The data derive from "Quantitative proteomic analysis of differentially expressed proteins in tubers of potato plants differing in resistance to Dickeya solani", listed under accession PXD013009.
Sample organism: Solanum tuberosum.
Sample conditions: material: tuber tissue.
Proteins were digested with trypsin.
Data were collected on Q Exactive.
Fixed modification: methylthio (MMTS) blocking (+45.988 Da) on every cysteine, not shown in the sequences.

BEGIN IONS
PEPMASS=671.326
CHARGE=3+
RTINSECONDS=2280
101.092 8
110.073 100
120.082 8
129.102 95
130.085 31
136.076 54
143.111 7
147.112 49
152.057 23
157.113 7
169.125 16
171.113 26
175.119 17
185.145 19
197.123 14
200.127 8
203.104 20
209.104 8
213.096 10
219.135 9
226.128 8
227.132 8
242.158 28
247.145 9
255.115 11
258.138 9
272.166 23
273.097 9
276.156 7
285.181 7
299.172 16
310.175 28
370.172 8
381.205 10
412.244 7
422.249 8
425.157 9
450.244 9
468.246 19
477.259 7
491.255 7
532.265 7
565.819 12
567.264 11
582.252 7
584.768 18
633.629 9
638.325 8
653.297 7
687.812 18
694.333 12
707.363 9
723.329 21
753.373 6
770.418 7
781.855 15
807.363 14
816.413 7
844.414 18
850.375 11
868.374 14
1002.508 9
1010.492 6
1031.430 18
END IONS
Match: LGAAHSGLHHYDDAVSAYK (confident, 99%)
Calculated mass: 2010.9548 Da
Explained intensity: 51%
Bond coverage: 12 of 18
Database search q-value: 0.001
From protein: STI1 domain-containing protein (KY290_035441, A0ABQ7U7W9)
Protein positions: 76-94
Precursor neutral mass: 2010.956 Da
Stretches of unproven order: A3-H5, S6-L8, Y11-D12, S16-A17
Annotation: 110.07 (immonium H), 129.10 (y(1)-H2O), 130.09 (y(1)-NH3), 136.08 (immonium Y), 147.11 (y(1)), 171.11 (b(2)), 209.10 (internal AH), 310.18 (y(2)), 422.25 (a(5)), 450.24 (b(5)), 468.25 (y(4)), 491.26 (b(10)²⁺), 584.77 (y(10)²⁺), 633.63 (y(18)³⁺), 653.30 (y(11)²⁺), 687.81 (b(13)²⁺), 723.33 (b(14)²⁺), 753.37 (y(7)), 781.86 (y(14)²⁺)